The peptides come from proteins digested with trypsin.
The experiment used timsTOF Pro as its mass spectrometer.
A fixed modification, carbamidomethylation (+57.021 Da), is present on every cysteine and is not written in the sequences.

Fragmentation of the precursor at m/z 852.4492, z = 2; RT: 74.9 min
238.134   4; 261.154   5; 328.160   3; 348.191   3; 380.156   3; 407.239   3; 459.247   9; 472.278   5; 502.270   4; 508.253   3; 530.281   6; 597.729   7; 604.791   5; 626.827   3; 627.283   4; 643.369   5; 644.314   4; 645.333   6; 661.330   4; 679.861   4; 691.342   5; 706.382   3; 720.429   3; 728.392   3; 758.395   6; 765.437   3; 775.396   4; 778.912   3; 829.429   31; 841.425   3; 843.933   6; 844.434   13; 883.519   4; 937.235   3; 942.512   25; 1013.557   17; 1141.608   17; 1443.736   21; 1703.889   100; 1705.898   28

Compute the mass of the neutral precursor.
Neutral mass = 2 × (m/z − 1.00728) = 1702.884 Da.

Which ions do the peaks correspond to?
459.247 -> y3 +HFR, 530.281 -> y4 +A, 643.369 -> y5 +L, 758.395 -> y6 +D, 829.429 -> y7 +A, 942.512 -> y8 +L, 1013.557 -> y9 +A, 1141.608 -> y10 +Q, 1443.736 -> y13 +SSQ, 778.912 -> y14^2+ +L, 348.191 -> b3 +FLS, 691.342 -> b6 +SQQ, 626.827 -> y11-NH3^2+, 843.933 -> p-NH3^2+, 1703.889 -> p, 328.160 -> internal QQA

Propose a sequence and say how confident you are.
FLSSQQALADLAHFR
Certainty: very strong

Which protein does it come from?
Serine protease 16 (GSONMT00045659001, A0A060XIJ0, Oncorhynchus mykiss), residues 138 to 152 (not unique: other genes encoding it, 2).

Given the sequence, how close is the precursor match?
The calculated m/z equals 852.4468; accordingly, the error equals +2.8 ppm.

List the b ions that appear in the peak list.
b3 and b6.

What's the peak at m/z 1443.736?
The peak at m/z 1443.736 is y13: the last 13 residues (SSQQALADLAHFR), charge 1+.